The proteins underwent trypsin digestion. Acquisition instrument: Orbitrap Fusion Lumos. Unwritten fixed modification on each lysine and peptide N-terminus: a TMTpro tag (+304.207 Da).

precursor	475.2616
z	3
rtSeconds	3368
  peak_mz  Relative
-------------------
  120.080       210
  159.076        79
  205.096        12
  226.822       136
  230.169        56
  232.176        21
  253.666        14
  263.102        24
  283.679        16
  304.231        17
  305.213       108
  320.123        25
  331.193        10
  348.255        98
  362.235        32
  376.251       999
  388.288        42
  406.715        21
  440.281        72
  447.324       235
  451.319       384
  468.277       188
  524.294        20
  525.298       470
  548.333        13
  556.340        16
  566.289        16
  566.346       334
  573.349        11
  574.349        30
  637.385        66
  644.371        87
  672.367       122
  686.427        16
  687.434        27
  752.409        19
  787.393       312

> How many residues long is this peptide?
Length: 7 residues.

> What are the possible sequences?
YGFDADK
Estimated confidence: 99%

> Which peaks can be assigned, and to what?
525.298 b2; 451.319 y1; 566.346 y2; 787.393 b4; 120.080 imm F; 468.277 b1; 672.367 b3; 305.213 tag ion; 644.371 a3; 440.281 a1; 637.385 y3; 320.123 internal GFD; 263.102 internal FD; 752.409 y4; 283.679 y2^2+; 548.333 y2-H2O; 205.096 internal GF

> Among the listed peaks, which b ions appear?
b1, b2, b3 and b4.

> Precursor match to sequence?
Error -0.7 ppm vs. calculated m/z 475.2620.

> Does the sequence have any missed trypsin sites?
No missed sites.

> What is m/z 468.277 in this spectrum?
That peak, m/z 468.277, is b1: the first residue (Y), charge 1+.